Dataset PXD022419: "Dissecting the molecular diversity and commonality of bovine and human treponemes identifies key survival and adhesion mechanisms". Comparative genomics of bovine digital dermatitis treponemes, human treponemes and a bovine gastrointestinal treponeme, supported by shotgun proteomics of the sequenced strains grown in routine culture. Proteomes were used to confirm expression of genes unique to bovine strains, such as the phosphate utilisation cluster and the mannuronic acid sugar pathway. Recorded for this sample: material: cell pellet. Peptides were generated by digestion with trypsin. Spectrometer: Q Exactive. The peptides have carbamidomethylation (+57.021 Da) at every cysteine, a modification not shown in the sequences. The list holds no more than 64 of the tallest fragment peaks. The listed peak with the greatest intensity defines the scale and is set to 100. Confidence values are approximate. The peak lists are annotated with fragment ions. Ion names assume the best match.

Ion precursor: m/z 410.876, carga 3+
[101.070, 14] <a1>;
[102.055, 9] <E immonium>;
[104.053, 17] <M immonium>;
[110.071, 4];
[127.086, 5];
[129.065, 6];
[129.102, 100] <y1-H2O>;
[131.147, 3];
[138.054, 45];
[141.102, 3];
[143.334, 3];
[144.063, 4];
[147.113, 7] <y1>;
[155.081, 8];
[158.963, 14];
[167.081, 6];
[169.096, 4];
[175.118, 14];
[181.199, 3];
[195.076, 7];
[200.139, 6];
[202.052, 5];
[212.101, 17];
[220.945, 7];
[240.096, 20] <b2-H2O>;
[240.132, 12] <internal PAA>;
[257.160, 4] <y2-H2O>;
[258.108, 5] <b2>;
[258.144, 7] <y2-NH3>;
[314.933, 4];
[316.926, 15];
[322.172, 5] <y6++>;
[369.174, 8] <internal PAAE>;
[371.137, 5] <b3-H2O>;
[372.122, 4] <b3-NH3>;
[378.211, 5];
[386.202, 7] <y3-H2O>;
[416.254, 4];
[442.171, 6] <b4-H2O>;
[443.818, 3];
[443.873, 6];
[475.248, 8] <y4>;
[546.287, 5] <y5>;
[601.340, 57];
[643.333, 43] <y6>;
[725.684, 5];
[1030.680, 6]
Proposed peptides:
1. QEMAKPAAEQK 99%
Chemical formula: C51H87N15O18S
Intensity explained: 52%
Cleavages seen: 5 of 10
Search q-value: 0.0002
From protein: 34 kDa membrane antigen (HMPREF9195_02240, A0AA87NND5)